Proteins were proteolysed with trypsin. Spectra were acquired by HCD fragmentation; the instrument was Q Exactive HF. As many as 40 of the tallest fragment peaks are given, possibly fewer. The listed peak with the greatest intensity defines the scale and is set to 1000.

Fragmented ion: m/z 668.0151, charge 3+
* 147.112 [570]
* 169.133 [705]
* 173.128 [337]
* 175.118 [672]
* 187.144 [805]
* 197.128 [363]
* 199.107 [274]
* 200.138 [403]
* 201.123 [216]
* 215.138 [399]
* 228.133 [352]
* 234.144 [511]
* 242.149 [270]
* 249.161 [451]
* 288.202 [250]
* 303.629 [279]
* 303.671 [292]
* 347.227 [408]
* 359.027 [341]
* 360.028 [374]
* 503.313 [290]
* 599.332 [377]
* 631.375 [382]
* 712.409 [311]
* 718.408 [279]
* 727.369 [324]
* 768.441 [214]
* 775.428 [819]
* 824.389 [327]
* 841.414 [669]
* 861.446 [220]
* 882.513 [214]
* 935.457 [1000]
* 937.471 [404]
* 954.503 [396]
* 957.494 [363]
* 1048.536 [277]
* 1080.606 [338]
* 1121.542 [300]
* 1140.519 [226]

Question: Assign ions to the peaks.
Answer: 147.112 = y1, 234.144 = y2, 347.227 = y3, 503.313 = y5, 631.375 = y7, 718.408 = y8, 775.428 = y9, 935.457 = y10, 1048.536 = y11, 937.471 = y18++, 727.369 = b6, 841.414 = b7, 954.503 = b8, 215.138 = y4-NH3++, 824.389 = b7-NH3, 173.128 = int IS-CO, 200.138 = int NL-CO, 201.123 = int IS, 228.133 = int NL, 242.149 = int LQ

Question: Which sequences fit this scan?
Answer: KNENLQNLLC[+57.0215]GSGAGVISK, probability 99%

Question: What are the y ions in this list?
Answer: y1, y2, y3, y5, y7, y8, y9, y10, y11 and y18.

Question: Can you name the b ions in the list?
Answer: b6, b7 and b8.